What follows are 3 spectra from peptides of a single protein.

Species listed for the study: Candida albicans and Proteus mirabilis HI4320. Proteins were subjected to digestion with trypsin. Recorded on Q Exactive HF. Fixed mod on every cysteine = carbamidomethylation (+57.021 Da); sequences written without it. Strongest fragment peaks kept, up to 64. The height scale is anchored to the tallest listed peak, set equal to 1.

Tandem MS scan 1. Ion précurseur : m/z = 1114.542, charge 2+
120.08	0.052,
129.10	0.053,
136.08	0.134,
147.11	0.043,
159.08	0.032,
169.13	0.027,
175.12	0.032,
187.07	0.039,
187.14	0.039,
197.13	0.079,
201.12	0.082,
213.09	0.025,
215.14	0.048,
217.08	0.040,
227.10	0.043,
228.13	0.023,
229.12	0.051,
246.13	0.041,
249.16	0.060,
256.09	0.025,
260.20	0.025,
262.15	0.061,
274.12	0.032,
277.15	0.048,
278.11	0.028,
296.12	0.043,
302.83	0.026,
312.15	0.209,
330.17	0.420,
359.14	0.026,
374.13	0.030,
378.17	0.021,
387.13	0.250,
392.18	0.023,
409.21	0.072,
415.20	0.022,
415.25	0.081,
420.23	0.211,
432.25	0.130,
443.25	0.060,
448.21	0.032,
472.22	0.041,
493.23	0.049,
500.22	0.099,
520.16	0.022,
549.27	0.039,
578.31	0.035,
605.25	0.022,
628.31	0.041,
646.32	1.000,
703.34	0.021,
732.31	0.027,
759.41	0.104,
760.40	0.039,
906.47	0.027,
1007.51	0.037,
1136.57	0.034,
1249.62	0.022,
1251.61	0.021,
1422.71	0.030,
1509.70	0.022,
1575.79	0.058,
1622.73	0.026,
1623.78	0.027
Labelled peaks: 147.11: y1 | 260.20: y2 | 420.23: y3 | 549.27: y4 | 646.32: y5 | 759.41: y6 | 906.47: y7 | 1007.51: y8 | 1136.57: y9 | 215.14: b2 | 330.17: b3 | 443.25: b4 | 129.10: y1-H2O | 628.31: y5-H2O | 197.13: b2-H2O | 312.15: b3-H2O | 703.34: b6-NH3 | 187.14: a2 | 201.12: internal DL-CO | 217.08: internal TD | 227.10: internal PE | 229.12: internal DL | 246.13: internal CL-CO | 249.16: internal LY-CO | 274.12: internal CL | 277.15: internal LY | 278.11: internal YN | 374.13: internal NSGD | 378.17: internal ETF | 387.13: internal PEC | 392.18: internal DLY | 493.23: internal TDLY | 500.22: internal IPEC | 120.08: F immonium | 136.08: Y immonium
First choice: LTDLYNSGDIETFIPECLK - 99%

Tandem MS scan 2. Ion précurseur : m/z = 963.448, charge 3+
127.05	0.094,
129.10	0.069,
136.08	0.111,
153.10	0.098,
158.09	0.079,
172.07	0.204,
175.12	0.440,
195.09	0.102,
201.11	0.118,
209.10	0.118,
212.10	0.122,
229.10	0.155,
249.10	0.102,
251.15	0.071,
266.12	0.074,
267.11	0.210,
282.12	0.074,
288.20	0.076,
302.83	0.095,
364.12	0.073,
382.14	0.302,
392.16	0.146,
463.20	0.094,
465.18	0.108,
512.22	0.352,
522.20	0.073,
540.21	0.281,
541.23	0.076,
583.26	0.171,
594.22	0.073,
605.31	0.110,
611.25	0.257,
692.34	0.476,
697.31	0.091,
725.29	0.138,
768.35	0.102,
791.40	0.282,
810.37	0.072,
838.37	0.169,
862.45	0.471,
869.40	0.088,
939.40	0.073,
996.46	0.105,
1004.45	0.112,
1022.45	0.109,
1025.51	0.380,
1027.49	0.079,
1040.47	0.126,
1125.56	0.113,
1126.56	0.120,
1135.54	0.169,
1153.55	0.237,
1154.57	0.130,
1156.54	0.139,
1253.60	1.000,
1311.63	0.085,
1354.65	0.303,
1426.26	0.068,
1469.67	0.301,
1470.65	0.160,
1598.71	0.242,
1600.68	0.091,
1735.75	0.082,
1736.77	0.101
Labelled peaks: 175.12: y1 | 605.31: y5 | 692.34: y6 | 791.40: y7 | 862.45: y8 | 1025.51: y9 | 1156.54: y10 | 1253.60: y11 | 1354.65: y12 | 1469.67: y13 | 1598.71: y14 | 1735.75: y15 | 172.07: b2 | 540.21: b6 | 611.25: b7 | 725.29: b9 | 838.37: b10 | 1040.47: b12 | 1153.55: b13 | 158.09: y1-NH3 | 522.20: b6-H2O | 594.22: b7-NH3 | 1022.45: b12-H2O | 1135.54: b13-H2O | 512.22: a6 | 583.26: a7 | 1125.56: a13 | 195.09: internal GH | 201.11: internal PM-CO | 209.10: internal HA | 229.10: internal PM | 249.10: internal HE-H2O | 251.15: internal LH | 266.12: internal GHA | 267.11: internal HE | 282.12: internal SGH | 364.12: internal HED-H2O | 382.14: internal HED | 392.16: internal PMY | 463.20: internal PMYA | 136.08: Y immonium | 1126.56: a13 M+1
First choice: GNSSGHAGGITTLHEDTPMYAVSGMIER - 99%

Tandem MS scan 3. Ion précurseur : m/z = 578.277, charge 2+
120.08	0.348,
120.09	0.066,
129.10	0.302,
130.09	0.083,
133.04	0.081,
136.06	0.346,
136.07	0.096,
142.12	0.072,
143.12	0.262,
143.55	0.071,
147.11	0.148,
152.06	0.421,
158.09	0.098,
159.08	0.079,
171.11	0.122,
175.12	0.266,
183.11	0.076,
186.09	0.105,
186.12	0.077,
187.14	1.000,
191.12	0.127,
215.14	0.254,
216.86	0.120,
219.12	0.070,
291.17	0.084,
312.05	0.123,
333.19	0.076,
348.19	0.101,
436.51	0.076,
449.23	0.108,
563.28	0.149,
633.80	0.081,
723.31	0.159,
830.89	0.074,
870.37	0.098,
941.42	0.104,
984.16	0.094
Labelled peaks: 147.11: y1 | 291.17: y3 | 348.19: y4 | 449.23: y5 | 563.28: y7 | 723.31: y8 | 870.37: y9 | 941.42: y10 | 215.14: b2 | 129.10: y1-H2O | 130.09: y1-NH3 | 186.12: y2-H2O | 187.14: a2 | 159.08: internal GT | 120.08: F immonium | 133.04: C(cam) immonium
First choice: TIAFCGGTGSGK - 99%

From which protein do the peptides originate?
Type IV secretion system protein (pilX11, B1VJ56, Proteus mirabilis).

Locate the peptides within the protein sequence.
LTDLYNSGDIETFIPECLK (143-161), TIAFCGGTGSGK (165-176), GNSSGHAGGITTLHEDTPMYAVSGMIER (258-285).

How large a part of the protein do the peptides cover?
59 of 344 residues (17%).